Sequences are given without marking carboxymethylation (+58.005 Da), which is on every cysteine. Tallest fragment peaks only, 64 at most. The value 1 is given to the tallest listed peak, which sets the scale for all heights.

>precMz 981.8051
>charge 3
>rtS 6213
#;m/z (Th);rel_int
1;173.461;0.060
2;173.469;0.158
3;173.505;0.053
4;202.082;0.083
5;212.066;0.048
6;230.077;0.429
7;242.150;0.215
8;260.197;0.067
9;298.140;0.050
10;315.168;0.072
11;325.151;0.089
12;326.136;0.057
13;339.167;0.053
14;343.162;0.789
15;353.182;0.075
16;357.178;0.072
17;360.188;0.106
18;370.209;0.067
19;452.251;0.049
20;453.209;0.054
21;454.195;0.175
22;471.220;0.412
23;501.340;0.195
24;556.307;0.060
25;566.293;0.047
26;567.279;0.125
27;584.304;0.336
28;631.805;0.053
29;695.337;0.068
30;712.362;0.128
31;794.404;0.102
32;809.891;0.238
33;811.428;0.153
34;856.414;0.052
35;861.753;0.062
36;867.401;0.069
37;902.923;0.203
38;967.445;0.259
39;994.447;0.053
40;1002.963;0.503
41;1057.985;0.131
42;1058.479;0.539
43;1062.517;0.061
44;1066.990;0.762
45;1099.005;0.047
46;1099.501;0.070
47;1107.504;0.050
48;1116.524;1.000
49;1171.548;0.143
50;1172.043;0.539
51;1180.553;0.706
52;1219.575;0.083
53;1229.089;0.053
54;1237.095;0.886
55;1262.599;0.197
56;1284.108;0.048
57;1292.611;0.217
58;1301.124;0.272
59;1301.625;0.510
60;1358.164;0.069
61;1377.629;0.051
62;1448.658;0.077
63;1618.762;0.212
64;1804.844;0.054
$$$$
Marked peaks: 260.20: y2 +IK; 501.34: y4 +QL; 1062.52: y8; 1262.60: y10 +AE; 631.81: y10 2+; 1377.63: y11 +D; 1448.66: y12 +A; 1618.76: y14 +GL; 809.89: y14 2+; 867.40: y15 2+ +D; 1804.84: y16 +A; 902.92: y16 2+; 967.45: y17 2+ +E; 1002.96: y18 2+ +A; 1066.99: y19 2+ +Q; 1116.52: y20 2+ +V; 1180.55: y21 2+ +Q; 1237.10: y22 2+ +L; 1301.12: y23 2+ +Q; 230.08: b2 +ND; 343.16: b3 +L; 471.22: b4 +Q; 584.30: b5 +L; 712.36: b6 +Q; 811.43: b7 +V; 994.45: y18-NH3 2+; 1057.99: y19-H2O 2+; 1058.48: y19-NH3 2+; 1171.55: y21-H2O 2+; 1172.04: y21-NH3 2+; 1292.61: y23-NH3 2+; 212.07: b2-H2O; 325.15: b3-H2O; 326.14: b3-NH3; 453.21: b4-H2O; 454.20: b4-NH3; 566.29: b5-H2O; 567.28: b5-NH3; 695.34: b6-NH3; 794.40: b7-NH3; 202.08: a2; 315.17: a3; 556.31: a5; 242.15: internal-LQ; 357.18: internal-DLQ; 370.21: internal-QLQ; 1301.63: y23 2+ iso1
Best candidate: NDLQLQVQAEADGLADAEERCDQLIK - confident
Elemental formula: C121H199N35O48S | Theoretical neutral mass: 2942.3927 Da | Error: +0.2 ppm | Matched intensity: 91% | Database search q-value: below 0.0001 | Measured neutral mass: 2942.393 Da | Order taken from the database: N1-D2, G13-L14, A17-E18, E19-D22, Q23-L24, I25-K26

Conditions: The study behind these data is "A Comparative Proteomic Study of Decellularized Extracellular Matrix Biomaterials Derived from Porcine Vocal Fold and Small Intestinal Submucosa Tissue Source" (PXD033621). Derived from Sus scrofa. The sample: material: vocal fold; treatment: native (not decellularized). Cleaved with trypsin. The mass spectrometer was Orbitrap Fusion.